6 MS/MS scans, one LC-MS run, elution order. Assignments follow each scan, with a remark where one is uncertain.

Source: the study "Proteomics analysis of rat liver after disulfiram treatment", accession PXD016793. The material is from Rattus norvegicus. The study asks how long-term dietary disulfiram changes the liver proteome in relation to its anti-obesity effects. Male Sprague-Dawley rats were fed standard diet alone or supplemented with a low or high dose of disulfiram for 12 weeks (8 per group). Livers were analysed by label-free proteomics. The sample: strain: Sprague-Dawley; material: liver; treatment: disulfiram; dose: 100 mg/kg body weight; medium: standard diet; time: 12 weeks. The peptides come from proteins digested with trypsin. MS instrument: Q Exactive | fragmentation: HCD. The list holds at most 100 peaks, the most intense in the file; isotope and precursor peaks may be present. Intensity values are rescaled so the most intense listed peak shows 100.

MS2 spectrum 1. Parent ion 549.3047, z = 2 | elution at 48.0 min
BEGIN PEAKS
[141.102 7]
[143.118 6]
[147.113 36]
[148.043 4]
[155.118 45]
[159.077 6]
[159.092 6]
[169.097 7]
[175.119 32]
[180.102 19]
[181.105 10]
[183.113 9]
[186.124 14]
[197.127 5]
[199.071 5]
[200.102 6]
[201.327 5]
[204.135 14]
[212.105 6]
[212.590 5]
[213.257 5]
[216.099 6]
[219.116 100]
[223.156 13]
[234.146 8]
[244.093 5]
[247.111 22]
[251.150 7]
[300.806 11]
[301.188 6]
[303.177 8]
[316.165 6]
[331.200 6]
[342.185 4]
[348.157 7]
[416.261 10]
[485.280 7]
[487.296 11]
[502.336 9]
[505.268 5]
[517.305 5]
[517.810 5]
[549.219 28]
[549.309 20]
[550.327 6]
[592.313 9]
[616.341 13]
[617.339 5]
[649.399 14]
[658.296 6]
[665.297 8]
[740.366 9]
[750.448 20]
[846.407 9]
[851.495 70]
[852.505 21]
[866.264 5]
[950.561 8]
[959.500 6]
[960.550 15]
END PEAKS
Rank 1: M(+15.99)VTTFKGIK(+57.02) - uncertain; else M(+15.99)VTTFK(+57.02)GIK - outside chance
Localization is not certain.
Measured neutral mass: 1096.595 Da
Assignments, assuming the first: a2 (219.116) | y7 (851.495) | b2 (247.111) | y7 iso1 (852.505) | y6 (750.448) | y5 (649.399) | y1 (204.135) | y1-H2O (186.124) | y4 (502.336) | b2-CH4SO (183.113) | y8 (950.561) | b3 (348.157) | parent-CH4SO++ iso1 (517.810) | parent-CH4SO++ (517.305)

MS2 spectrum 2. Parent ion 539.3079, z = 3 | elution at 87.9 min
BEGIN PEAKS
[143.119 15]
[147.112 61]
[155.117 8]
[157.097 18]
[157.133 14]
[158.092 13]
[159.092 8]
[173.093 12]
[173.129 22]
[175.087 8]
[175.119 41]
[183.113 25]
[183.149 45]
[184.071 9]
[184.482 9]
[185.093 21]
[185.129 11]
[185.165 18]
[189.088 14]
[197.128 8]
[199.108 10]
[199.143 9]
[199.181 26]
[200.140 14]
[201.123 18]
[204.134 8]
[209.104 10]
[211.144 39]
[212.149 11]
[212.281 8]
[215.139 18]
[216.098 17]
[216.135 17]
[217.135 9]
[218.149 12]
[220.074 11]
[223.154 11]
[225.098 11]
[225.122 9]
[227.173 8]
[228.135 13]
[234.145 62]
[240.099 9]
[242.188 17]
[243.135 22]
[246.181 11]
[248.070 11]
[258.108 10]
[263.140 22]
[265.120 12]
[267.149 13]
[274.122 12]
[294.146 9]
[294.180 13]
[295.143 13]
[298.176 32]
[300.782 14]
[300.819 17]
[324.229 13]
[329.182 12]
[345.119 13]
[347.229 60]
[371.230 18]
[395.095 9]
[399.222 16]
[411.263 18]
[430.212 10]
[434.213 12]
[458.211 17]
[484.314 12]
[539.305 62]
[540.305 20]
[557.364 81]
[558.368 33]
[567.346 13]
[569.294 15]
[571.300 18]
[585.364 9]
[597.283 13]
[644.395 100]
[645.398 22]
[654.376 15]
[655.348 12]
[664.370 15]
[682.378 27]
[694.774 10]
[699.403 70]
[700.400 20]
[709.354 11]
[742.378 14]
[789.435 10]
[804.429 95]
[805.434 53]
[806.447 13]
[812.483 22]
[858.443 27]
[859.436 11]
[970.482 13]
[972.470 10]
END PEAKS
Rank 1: IKELTNIC(+57.02)SPIISK - secure
Mods: carbamidomethylation on C8
Elemental formula: C71H126N18O22S
Measured neutral mass: 1614.902 Da
Assignments: y6 (644.395) | y7 (804.429) | y5 (557.364) | b6 (699.403) | y2 (234.145) | parent+++ (539.305) | y1 (147.112) | y3 (347.229) | y7 iso1 (805.434) | y5 iso1 (558.368) | int SPI (298.176) | b6-NH3 (682.378) | y6 iso1 (645.398) | b7 (812.483) | b6 iso1 (700.400) | b3 (371.230) | int SPII (411.263) | y2-H2O (216.135) | b2 (242.188) | int PII (324.229) | b5-H2O (567.346) | b4 (484.314) | int LTN (329.182) | b5 (585.364)

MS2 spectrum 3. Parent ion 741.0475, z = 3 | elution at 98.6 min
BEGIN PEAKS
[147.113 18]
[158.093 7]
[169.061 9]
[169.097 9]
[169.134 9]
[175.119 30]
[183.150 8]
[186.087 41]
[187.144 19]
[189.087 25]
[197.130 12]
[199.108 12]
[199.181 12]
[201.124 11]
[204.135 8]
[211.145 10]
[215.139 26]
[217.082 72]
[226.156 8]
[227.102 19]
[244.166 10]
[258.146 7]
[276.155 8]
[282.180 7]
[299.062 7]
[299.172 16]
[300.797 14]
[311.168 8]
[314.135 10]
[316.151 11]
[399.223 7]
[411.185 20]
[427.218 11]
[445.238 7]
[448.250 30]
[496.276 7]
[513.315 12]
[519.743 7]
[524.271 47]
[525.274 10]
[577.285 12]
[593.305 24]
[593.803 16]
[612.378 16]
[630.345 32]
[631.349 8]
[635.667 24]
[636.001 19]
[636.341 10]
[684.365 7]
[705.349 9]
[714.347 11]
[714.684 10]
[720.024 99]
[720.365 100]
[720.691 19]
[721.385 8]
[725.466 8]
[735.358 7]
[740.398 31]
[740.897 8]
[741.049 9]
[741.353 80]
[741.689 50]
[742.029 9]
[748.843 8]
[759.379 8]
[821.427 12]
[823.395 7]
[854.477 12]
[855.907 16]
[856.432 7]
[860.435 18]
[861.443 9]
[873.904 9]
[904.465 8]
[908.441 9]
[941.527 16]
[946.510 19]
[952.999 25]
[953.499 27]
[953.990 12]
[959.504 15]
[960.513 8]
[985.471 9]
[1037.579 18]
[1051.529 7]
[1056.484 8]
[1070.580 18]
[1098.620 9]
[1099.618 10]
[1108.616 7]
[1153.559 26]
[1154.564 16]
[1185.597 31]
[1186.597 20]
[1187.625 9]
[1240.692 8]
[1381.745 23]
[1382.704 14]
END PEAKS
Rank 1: SEVPPTDIPVPEVTEPKEEK at M+1 - secure
Mods: none
Elemental formula: C98H158N22O36
Measured neutral mass: 2220.121 Da (M+1 peak)
Assignments: b2 (217.082) | int PPTDI (524.271) | y5 (630.345) | y10 (1185.597) | y17++ iso1 (953.499) | y17++ (952.999) | a2 (189.087) | y17+++ (635.667) | y10++ (593.305) | int PPTD (411.185) | y10 iso1 (1186.597) | y17+++ iso1 (636.001) | y7 (860.435) | y1 (147.113) | y10++ iso1 (593.803) | y8 (959.504) | int PTDI (427.218) | b3 (316.151) | y17+++ iso2 (636.341) | int PTD (314.135) | int PPTDI iso1 (525.274) | y7 iso1 (861.443) | y5 iso1 (631.349) | y8 iso1 (960.513) | y2 (276.155) | y16++ (904.465) | y6 (759.379) | y2-H2O (258.146)

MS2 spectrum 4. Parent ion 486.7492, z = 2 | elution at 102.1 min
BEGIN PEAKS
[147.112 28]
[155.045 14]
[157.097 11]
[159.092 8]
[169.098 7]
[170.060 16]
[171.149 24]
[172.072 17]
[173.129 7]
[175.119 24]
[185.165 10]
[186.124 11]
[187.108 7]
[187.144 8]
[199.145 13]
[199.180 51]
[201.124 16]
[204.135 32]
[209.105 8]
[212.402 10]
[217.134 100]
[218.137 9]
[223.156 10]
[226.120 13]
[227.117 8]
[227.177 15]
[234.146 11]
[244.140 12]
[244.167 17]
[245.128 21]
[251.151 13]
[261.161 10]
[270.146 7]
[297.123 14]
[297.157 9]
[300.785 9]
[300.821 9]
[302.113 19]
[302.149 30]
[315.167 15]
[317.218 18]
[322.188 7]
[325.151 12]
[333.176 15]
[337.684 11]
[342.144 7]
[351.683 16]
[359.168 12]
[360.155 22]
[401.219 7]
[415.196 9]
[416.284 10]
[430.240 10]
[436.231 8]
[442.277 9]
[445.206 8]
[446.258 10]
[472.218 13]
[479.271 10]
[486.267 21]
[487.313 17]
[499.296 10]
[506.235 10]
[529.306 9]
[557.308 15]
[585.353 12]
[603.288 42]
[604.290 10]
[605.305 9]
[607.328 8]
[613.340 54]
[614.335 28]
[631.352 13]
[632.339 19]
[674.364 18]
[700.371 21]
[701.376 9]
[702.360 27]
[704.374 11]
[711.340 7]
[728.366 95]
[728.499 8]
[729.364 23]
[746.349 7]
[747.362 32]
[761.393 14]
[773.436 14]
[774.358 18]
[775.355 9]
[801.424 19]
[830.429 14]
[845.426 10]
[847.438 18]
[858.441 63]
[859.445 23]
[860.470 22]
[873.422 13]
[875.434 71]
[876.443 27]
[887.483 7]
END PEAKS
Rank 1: VVGNPFDS(-18.01)R - probable; else VVGNPFD(-18.01)SR - outside chance
Localization is not certain.
Mods: dehydration on S8
Elemental formula: C43H65N13O13
Measured neutral mass: 971.484 Da
Assignments, assuming the first: y5 (603.288) | y5++ (302.149) | b6 (614.335) | y1 (175.119) | a2 (171.149) | y7 (774.358) | b2 (199.145) | y8 (873.422) | y3 (359.168) | y2 (244.140) | y5 iso1 (604.290) | y4 (506.235) | y7 iso1 (775.355) | y2-NH3 (227.117) | b7-H2O (711.340) | y3-NH3 (342.144)

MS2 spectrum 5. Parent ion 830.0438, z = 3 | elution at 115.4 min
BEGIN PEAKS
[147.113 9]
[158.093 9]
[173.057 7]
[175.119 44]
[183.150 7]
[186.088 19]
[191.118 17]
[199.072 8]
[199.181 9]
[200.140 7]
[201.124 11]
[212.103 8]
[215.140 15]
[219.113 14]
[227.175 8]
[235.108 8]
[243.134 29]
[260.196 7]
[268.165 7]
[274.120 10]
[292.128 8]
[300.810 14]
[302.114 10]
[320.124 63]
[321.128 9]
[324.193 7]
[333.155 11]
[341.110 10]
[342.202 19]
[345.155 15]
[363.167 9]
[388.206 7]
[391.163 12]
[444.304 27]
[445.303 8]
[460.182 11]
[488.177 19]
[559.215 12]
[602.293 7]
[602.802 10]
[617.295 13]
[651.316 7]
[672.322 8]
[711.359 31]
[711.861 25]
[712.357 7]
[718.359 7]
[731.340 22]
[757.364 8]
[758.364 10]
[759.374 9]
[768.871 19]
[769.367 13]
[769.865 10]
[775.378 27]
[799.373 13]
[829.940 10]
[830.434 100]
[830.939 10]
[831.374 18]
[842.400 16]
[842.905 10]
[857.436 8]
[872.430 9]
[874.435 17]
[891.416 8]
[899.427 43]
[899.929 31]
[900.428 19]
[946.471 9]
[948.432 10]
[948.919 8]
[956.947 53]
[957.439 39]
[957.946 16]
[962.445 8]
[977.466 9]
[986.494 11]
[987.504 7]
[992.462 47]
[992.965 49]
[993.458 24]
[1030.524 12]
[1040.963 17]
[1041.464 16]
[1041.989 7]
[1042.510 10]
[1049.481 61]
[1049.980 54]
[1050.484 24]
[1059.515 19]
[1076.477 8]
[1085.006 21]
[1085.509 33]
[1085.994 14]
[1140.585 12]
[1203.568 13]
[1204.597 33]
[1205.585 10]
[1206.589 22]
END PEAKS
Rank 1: GDFANAN(+0.98)NFDNTFGQVSEDLRR - probable
Mods: deamidation on N7
Elemental formula: C105H154N32O39
Measured neutral mass: 2487.110 Da
Assignments: b3 (320.124) | y18++ (1049.481) | y18++ iso1 (1049.980) | y16++ (956.947) | y17++ iso1 (992.965) | y17++ (992.462) | y1 (175.119) | y15++ (899.427) | y19++ iso1 (1085.509) | y15++ iso1 (899.929) | y12++ (711.359) | y3 (444.304) | y12++ iso1 (711.861) | y18++ iso2 (1050.484) | y19++ (1085.006) | y15++ iso2 (900.428) | b5-NH3 (488.177) | y13++ (768.871) | int AN (186.088) | int FA-CO (191.118) | y18-NH3++ (1040.963) | y18-NH3++ iso1 (1041.464) | y14++ (842.400) | int FA (219.113) | y13++ iso1 (769.367) | b6-NH3 (559.215) | b4 (391.163) | int FAN (333.155) | y14++ iso1 (842.905) | b3-H2O (302.114) | y13++ iso2 (769.865) | y16-NH3++ (948.432) | y1-NH3 (158.093) | a4 (363.167) | b3 iso1 (321.128) | y19-NH3++ (1076.477) | y3 iso1 (445.303) | a3 (292.128) | y7-NH3 (857.436) | y6++ (388.206) | y12++ iso2 (712.357) | b2 (173.057)

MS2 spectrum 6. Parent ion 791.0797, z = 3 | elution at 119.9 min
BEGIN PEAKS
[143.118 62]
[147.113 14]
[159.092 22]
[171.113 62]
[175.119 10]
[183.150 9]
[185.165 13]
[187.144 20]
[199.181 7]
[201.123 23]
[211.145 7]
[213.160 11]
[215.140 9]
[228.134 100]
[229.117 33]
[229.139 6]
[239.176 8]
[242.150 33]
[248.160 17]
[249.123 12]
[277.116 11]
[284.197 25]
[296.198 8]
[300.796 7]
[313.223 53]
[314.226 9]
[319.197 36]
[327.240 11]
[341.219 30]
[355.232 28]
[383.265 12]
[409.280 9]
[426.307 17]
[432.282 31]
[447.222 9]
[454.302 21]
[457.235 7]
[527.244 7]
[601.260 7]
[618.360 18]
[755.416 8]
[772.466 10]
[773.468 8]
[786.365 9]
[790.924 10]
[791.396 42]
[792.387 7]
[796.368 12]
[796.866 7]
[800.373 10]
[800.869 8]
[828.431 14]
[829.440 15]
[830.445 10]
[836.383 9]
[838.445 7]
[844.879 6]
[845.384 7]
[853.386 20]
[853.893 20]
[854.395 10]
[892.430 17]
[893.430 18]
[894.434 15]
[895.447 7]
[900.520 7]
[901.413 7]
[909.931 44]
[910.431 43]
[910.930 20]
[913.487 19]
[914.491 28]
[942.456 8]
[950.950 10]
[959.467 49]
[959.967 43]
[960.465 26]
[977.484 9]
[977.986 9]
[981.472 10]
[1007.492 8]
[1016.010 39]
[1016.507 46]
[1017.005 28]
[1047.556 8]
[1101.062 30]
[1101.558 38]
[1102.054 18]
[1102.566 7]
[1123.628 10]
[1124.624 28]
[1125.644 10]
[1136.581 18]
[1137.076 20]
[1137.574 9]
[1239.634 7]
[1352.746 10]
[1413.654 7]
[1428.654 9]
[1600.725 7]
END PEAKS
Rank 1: VAGLLVLNYSH(+57.02)DYNHWLATK - favoured
Measured neutral mass: 2370.217 Da
Assignments: b3 (228.134) | a2 (143.118) | b2 (171.113) | a4 (313.223) | y15++ (959.467) | y16++ iso1 (1016.507) | y14++ (909.931) | y15++ iso1 (959.967) | y14++ iso1 (910.431) | y16++ (1016.010) | y18++ iso1 (1101.558) | y3 (319.197) | int AGL (242.150) | y4 (432.282) | y18++ (1101.062) | b4 (341.219) | int AGLL (355.232) | y16++ iso2 (1017.005) | y15++ iso2 (960.465) | int GLL (284.197) | immonium W (159.092) | b5 (454.302) | y19++ iso1 (1137.076) | y13++ (853.386) | y14++ iso2 (910.930) | y13++ iso1 (853.893) | y5 (618.360) | y19++ (1136.581) | y18++ iso2 (1102.054) | y2 (248.160) | a5 (426.307) | y1 (147.113) | int LV-CO (185.165) | int GLLV (383.265) | y12++ (796.368) | int LV (213.160) | y15-NH3++ (950.950) | y13++ iso2 (854.395) | a4 iso1 (314.226) | y19++ iso2 (1137.574) | y11 (1428.654) | y16-NH3++ (1007.492) | y6 (755.416) | y14-NH3++ (901.413) | y13-NH3++ iso1 (845.384) | y12++ iso1 (796.866) | b3 iso1 (229.139) | y13-NH3++ (844.879)